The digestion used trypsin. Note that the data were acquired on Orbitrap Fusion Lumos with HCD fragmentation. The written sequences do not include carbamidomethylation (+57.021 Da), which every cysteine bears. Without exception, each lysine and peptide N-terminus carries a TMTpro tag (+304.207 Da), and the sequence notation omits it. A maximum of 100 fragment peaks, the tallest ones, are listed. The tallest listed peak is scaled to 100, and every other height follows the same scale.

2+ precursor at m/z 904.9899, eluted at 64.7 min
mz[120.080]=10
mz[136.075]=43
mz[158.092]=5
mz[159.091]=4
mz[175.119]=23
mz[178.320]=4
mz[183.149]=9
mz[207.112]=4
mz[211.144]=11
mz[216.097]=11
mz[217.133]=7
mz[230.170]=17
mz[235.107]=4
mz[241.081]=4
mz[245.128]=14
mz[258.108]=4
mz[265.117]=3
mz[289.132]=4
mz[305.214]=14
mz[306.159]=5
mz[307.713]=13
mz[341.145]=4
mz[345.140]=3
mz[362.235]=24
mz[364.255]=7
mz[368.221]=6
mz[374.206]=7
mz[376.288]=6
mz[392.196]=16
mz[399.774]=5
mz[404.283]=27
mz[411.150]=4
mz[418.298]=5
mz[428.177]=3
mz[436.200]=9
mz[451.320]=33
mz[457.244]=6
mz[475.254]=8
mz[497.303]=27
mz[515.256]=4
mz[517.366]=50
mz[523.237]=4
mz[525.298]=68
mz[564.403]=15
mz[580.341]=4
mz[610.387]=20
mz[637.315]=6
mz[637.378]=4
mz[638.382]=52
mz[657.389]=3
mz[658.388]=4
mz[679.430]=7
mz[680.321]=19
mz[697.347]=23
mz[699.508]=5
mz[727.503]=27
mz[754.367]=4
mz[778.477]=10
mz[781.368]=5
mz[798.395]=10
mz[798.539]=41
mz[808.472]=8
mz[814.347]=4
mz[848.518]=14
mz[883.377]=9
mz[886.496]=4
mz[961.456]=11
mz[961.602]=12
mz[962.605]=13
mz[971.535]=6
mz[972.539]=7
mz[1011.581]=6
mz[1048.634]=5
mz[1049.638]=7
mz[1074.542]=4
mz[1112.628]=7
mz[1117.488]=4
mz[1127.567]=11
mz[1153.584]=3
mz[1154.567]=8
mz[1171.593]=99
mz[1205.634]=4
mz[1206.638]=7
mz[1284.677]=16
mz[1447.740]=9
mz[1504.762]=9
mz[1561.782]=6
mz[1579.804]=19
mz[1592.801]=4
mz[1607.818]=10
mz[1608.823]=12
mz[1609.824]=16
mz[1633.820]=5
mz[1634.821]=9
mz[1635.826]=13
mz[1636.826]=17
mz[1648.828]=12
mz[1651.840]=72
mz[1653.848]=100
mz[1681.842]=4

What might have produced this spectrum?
{"GYIPIYTPFFMR": 0.99}

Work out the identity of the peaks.
175.119 y1 | 306.159 y2 | 697.347 y5 | 798.395 y6 | 961.456 y7 | 1074.542 y8 | 1171.593 y9 | 1284.677 y10 | 1447.740 y11 | 362.235 b1 | 525.298 b2 | 638.382 b3 | 848.518 b5 | 1011.581 b6 | 1112.628 b7 | 158.092 y1-NH3 | 289.132 y2-NH3 | 436.200 y3-NH3 | 680.321 y5-NH3 | 781.368 y6-NH3 | 1153.584 y9-H2O | 1154.567 y9-NH3 | 497.303 a2 | 610.387 a3 | 374.206 internal YIP | 392.196 internal PFF | 475.254 internal PIYT | 523.237 internal PFFM | 120.080 immonium F | 136.075 immonium Y | 305.214 intact tag

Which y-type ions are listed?
y1, y2, y5, y6, y7, y8, y9, y10 and y11.

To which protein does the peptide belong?
Serine--tRNA ligase, cytoplasmic (SARS1, P49591), residues 219 to 230.